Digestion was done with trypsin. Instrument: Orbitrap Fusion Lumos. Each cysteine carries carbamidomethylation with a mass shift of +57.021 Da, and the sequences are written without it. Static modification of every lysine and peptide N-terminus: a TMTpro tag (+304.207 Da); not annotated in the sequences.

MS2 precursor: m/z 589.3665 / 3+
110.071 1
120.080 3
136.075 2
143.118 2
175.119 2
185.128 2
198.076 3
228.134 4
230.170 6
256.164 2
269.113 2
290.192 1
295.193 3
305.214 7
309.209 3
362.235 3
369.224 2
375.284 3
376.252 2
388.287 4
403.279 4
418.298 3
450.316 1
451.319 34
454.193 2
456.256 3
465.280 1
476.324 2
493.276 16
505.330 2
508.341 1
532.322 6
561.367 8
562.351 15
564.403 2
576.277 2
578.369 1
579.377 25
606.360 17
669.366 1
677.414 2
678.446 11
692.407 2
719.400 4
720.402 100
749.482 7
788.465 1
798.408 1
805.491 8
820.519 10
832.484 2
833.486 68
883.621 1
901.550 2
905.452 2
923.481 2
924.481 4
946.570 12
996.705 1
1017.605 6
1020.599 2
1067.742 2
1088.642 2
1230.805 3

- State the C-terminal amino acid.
  It is lysine (K).

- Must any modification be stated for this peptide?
  No reportable modification.

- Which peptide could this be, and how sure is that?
  GMINIIAAVQK
Assignment confidence: very high, 99%

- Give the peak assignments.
  185.128 (internal IA), 228.134 (internal IN), 256.164 (internal IAA), 290.192 (y2++), 305.214 (whole tag), 362.235 (b1), 451.319 (y1), 465.280 (a2), 493.276 (b2), 561.367 (y2-H2O), 562.351 (y2-NH3), 578.369 (a3), 579.377 (y2), 606.360 (b3), 678.446 (y3), 692.407 (a4), 720.402 (b4), 749.482 (y4), 805.491 (a5), 820.519 (y5), 833.486 (b5), 946.570 (b6), 1017.605 (b7), 1088.642 (b8)

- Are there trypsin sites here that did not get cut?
  No, none.

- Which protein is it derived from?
  Receptor-type tyrosine-protein phosphatase alpha (Ptpra, P18052), residues 735 to 745.